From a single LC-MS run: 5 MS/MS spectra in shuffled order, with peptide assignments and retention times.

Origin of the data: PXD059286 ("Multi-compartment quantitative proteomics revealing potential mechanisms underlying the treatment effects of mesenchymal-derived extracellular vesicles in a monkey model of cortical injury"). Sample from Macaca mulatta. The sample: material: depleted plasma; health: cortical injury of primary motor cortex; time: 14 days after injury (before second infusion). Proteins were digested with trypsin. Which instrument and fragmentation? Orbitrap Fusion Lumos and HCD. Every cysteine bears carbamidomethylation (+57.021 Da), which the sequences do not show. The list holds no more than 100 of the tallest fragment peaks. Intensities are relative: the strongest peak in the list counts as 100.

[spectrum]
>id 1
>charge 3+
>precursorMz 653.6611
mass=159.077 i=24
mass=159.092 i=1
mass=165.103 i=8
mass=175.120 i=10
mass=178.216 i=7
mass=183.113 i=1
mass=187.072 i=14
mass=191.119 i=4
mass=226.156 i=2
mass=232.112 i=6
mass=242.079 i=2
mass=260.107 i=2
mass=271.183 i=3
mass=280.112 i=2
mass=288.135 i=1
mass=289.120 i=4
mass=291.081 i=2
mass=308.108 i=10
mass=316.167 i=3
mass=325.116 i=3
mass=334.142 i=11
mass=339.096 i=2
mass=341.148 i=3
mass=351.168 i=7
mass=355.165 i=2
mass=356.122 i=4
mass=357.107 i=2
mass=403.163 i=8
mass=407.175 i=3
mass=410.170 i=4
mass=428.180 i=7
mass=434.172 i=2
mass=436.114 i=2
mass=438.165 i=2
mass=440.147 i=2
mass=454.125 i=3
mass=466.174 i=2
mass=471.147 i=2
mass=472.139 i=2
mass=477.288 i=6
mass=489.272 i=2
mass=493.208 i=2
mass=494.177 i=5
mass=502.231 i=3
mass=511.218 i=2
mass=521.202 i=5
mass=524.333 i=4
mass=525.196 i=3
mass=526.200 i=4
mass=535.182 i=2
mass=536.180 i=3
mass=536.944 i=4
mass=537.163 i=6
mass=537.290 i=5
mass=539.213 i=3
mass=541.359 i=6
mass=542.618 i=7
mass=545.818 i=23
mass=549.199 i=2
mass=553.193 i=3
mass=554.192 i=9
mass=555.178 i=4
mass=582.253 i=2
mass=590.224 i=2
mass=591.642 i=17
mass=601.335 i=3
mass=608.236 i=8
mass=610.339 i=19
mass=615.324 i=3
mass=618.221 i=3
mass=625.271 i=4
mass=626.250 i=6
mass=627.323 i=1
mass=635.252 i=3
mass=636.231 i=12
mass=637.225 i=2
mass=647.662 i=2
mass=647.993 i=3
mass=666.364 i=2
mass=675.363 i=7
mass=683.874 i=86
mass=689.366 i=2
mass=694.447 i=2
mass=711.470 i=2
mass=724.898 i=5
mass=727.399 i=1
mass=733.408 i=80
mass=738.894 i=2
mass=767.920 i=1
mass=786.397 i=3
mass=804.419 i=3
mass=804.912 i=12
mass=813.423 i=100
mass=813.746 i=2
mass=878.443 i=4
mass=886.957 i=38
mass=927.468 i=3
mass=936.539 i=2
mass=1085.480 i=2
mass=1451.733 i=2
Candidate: DAFCVFEHNQGLPLRR
Confidence in the match: very strong
Fragment annotation: 159.077 is a2; 175.120 is y1; 187.072 is b2; 232.112 is internal CV-CO; 260.107 is internal CV; 271.183 is y4(2+); 280.112 is internal FC-CO; 308.108 is internal FC; 334.142 is b3; 407.175 is internal FCV; 466.174 is a4; 477.288 is y8(2+); 494.177 is b4; 524.333 is y4-NH3; 541.359 is y4; 542.618 is y13(3+); 545.818 is y9(2+); 591.642 is y14(3+); 601.335 is y10-H2O(2+); 610.339 is y10(2+); 615.324 is y15(3+); 647.662 is prec-H2O(3+); 647.993 is prec-NH3(3+); 675.363 is y11-NH3(2+); 683.874 is y11(2+); 711.470 is y6; 724.898 is y12-NH3(2+); 733.408 is y12(2+); 804.419 is y13-H2O(2+); 804.912 is y13-NH3(2+); 813.423 is y13(2+); 878.443 is y14-NH3(2+); 886.957 is y14(2+); 936.539 is y8-NH3
Retention time: 81.8 min

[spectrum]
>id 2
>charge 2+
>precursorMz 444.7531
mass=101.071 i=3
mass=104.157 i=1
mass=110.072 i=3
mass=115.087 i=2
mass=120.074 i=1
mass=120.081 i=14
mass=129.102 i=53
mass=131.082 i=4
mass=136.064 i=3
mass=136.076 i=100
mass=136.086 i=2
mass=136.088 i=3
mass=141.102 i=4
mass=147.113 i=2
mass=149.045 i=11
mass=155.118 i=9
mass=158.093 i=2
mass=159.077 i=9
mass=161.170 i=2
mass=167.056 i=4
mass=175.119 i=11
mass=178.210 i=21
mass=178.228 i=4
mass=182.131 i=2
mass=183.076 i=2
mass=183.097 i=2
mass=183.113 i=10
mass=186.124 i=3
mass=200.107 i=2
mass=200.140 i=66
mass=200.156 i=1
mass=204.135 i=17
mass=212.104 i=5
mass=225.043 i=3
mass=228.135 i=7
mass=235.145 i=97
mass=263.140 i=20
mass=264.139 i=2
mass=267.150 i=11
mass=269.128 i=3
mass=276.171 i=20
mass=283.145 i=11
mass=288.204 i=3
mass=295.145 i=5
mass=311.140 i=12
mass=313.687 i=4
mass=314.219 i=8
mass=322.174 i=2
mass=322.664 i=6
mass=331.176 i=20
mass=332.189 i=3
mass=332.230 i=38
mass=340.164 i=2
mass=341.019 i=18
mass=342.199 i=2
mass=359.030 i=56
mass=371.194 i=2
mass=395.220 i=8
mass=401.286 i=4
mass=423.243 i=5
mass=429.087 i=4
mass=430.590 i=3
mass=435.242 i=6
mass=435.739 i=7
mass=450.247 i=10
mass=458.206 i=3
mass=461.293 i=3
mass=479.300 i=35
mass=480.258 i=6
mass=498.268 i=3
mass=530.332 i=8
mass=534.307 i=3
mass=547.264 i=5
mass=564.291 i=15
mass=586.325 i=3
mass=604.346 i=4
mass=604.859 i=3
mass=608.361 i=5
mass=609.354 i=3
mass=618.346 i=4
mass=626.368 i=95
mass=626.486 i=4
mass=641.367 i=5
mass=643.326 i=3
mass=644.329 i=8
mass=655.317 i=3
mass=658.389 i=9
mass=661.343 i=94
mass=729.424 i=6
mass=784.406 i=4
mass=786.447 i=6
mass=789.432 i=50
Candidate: VYFFKGK
Confidence in the match: very strong
Fragment annotation: 120.081 is imm F; 129.102 is y1-H2O; 136.076 is imm Y; 147.113 is y1; 186.124 is y2-H2O; 204.135 is y2; 235.145 is a2; 263.140 is b2; 267.150 is internal FF-CO; 276.171 is internal FK; 283.145 is internal YF-CO; 295.145 is internal FF; 311.140 is internal YF; 313.687 is y5(2+); 314.219 is y3-H2O; 332.230 is y3; 395.220 is y6(2+); 423.243 is internal FFK; 458.206 is internal YFF; 479.300 is y4; 626.368 is y5; 789.432 is y6
Retention time: 39.0 min

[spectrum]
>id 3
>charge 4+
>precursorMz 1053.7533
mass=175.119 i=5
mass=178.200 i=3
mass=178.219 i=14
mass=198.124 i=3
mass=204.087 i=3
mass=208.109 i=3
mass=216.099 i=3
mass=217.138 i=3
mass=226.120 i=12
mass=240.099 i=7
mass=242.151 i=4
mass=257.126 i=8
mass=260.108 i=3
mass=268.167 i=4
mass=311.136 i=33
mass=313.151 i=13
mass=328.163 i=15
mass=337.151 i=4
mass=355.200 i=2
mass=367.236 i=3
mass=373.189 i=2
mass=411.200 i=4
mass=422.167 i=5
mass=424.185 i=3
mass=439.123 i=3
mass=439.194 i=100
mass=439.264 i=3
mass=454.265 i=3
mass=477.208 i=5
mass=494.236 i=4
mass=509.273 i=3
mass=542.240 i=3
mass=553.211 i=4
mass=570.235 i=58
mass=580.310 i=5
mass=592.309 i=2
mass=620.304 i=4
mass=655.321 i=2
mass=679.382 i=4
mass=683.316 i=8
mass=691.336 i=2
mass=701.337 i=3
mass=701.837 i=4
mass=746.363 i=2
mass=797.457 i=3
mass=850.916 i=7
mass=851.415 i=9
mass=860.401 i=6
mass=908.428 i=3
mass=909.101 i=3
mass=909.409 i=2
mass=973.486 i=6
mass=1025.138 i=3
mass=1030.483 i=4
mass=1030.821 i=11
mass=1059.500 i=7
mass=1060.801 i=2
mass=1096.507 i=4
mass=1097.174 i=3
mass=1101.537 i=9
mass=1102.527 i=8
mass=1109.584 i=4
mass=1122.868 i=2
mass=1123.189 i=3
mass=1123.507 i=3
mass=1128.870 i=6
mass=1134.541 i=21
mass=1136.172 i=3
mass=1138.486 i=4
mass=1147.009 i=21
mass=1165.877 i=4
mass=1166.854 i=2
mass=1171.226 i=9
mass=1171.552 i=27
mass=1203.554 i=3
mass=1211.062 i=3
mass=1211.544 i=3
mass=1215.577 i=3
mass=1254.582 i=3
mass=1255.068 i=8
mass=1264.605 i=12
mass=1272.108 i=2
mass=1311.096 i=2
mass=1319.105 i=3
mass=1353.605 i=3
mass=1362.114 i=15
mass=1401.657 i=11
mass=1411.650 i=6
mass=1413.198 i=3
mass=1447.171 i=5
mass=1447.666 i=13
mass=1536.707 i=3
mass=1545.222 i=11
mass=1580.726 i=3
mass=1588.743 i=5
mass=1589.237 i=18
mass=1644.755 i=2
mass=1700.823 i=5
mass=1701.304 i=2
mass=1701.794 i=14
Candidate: [Gln->pyro-Glu]-QAQQMIQPQSPVAVSQSKPGCYDNGKHYQINQQWER
Confidence in the match: very strong
Fragment annotation: 175.119 is y1; 198.124 is internal QP-CO; 216.099 is internal QS; 226.120 is internal QP; 242.151 is internal IQ; 257.126 is internal QQ; 260.108 is internal QM; 268.167 is internal PVA; 311.136 is b3; 313.151 is internal PQS; 328.163 is internal AQQ; 367.236 is internal PVAV; 373.189 is internal QMI; 411.200 is a4; 422.167 is b4-NH3; 439.194 is b4; 454.265 is internal PVAVS; 509.273 is internal PQSPV; 542.240 is a5; 553.211 is b5-NH3; 570.235 is b5; 580.310 is internal PQSPVA; 655.321 is a6; 683.316 is b6; 701.337 is y10(2+); 701.837 is y10(2+) 13C; 746.363 is y5; 850.916 is y13(2+); 851.415 is y13(2+) 13C; 860.401 is y6; 908.428 is b8; 973.486 is y7; 1030.483 is y26(3+); 1030.821 is y26(3+) 13C; 1059.500 is y27(3+); 1101.537 is y8; 1123.507 is b10; 1134.541 is y29(3+); 1138.486 is y18-NH3(2+); 1147.009 is y18(2+); 1203.554 is b11-NH3; 1211.062 is y19(2+); 1254.582 is y20(2+); 1264.605 is y9; 1353.605 is y22-NH3(2+); 1362.114 is y22(2+); 1401.657 is y10; 1411.650 is y23(2+); 1447.171 is y24(2+); 1447.666 is y24(2+) 13C; 1536.707 is y26-NH3(2+); 1545.222 is y26(2+); 1588.743 is y27(2+); 1700.823 is y13; 1701.304 is y29(2+)
Retention time: 74.0 min

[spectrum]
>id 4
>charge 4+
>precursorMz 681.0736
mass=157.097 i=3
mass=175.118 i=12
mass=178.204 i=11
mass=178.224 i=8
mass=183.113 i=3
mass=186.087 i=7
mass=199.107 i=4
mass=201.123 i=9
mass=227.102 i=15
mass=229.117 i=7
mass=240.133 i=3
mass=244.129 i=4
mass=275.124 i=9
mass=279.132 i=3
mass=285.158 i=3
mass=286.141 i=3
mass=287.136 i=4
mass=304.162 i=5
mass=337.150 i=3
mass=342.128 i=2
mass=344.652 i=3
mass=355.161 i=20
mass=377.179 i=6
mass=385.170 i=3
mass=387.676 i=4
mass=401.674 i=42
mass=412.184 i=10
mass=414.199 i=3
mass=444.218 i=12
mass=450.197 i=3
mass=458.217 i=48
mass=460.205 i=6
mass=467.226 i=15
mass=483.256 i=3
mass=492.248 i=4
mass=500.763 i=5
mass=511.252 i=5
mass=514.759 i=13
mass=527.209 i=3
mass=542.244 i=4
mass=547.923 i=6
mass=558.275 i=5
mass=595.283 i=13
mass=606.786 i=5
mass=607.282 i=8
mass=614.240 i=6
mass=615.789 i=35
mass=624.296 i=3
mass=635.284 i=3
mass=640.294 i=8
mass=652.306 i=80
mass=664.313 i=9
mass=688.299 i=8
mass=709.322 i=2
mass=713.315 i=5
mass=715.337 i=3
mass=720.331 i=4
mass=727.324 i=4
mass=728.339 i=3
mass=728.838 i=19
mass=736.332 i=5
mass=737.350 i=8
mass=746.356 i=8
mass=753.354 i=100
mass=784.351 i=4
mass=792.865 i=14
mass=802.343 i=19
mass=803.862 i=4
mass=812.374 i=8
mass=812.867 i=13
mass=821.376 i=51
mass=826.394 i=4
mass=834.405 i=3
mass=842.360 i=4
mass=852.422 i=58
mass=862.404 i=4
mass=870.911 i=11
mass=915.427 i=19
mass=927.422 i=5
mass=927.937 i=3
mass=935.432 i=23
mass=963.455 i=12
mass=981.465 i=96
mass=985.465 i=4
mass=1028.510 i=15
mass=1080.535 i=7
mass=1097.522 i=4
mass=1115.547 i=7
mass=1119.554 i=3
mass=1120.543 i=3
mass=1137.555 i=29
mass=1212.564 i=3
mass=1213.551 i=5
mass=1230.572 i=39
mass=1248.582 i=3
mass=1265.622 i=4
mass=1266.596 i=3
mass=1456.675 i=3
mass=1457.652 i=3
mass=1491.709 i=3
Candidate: HHQGPMNLLSDPEQGVEVTGQYER
Confidence in the match: very strong
Fragment annotation: 157.097 is internal GV; 175.118 is y1; 183.113 is internal LS-H2O; 186.087 is internal QG; 199.107 is internal PE-CO; 201.123 is internal LS; 227.102 is internal PE; 229.117 is internal VE; 275.124 is b2; 279.132 is b5(2+); 285.158 is internal QGV; 286.141 is internal GVE; 287.136 is y2-NH3; 304.162 is y2; 337.150 is internal PEQ-H2O; 342.128 is internal DPE; 344.652 is b6(2+); 355.161 is internal PEQ; 377.179 is y6(2+); 385.170 is b3-H2O; 401.674 is b7(2+); 412.184 is internal PEQG; 414.199 is internal EQGV; 450.197 is y3-NH3; 458.217 is b8(2+); 460.205 is b4; 467.226 is y3; 511.252 is internal PEQGV; 514.759 is b9(2+); 547.923 is b15(3+); 558.275 is b10(2+); 595.283 is y4; 606.786 is b11-H2O(2+); 615.789 is b11(2+); 635.284 is y5-NH3; 640.294 is internal PEQGVE; 652.306 is y5; 664.313 is b12(2+); 688.299 is b6; 728.838 is b13(2+); 736.332 is y6-NH3; 737.350 is y13-H2O(2+); 746.356 is y13(2+); 753.354 is y6; 784.351 is b14-NH3(2+); 792.865 is b14(2+); 802.343 is b7; 812.374 is b15-H2O(2+); 812.867 is b15-NH3(2+); 821.376 is b15(2+); 834.405 is y7-H2O; 852.422 is y7; 862.404 is b16-NH3(2+); 870.911 is b16(2+); 915.427 is b8; 935.432 is b17(2+); 963.455 is y8-H2O; 981.465 is y8; 1028.510 is b9; 1080.535 is y9; 1097.522 is b10-H2O; 1115.547 is b10; 1119.554 is y10-H2O; 1137.555 is y10; 1212.564 is b11-H2O; 1213.551 is b11-NH3; 1230.572 is b11; 1248.582 is y11-NH3; 1265.622 is y11; 1456.675 is b13; 1491.709 is y13
Retention time: 77.5 min

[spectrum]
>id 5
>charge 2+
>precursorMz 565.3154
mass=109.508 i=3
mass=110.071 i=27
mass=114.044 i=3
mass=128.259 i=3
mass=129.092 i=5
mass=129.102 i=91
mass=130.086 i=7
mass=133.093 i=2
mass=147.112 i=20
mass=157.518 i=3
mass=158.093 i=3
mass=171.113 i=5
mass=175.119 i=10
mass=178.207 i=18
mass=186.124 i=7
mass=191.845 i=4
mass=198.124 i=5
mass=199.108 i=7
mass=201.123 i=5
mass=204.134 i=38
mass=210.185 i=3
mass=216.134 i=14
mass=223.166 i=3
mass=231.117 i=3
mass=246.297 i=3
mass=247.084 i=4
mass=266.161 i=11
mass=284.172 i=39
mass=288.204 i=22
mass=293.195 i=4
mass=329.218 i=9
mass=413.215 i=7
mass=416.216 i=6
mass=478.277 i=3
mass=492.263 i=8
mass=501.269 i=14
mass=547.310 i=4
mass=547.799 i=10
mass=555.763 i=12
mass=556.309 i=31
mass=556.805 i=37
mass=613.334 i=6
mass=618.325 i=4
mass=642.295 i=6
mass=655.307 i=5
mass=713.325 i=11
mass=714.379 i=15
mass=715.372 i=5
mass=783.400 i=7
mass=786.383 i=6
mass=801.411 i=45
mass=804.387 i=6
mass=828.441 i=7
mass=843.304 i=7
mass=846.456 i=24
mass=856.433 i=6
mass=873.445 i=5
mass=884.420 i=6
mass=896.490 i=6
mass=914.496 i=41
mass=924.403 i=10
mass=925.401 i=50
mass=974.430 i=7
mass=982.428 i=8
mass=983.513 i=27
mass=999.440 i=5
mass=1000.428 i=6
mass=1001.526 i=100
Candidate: KSISTSLEHK
Confidence in the match: very strong
Fragment annotation: 110.071 is imm H; 129.102 is y1-H2O; 130.086 is y1-NH3; 147.112 is y1; 198.124 is b2-H2O; 199.108 is b2-NH3; 201.123 is internal SI; 216.134 is b2; 266.161 is y2-H2O; 284.172 is y2; 329.218 is b3; 413.215 is y3; 492.263 is b9(2+); 501.269 is y9(2+); 556.309 is prec-H2O(2+); 556.805 is prec-NH3(2+); 613.334 is y5; 714.379 is y6; 783.400 is y7-H2O; 801.411 is y7; 828.441 is b8-H2O; 846.456 is b8; 896.490 is y8-H2O; 914.496 is y8; 983.513 is b9; 1001.526 is y9
Retention time: 24.0 min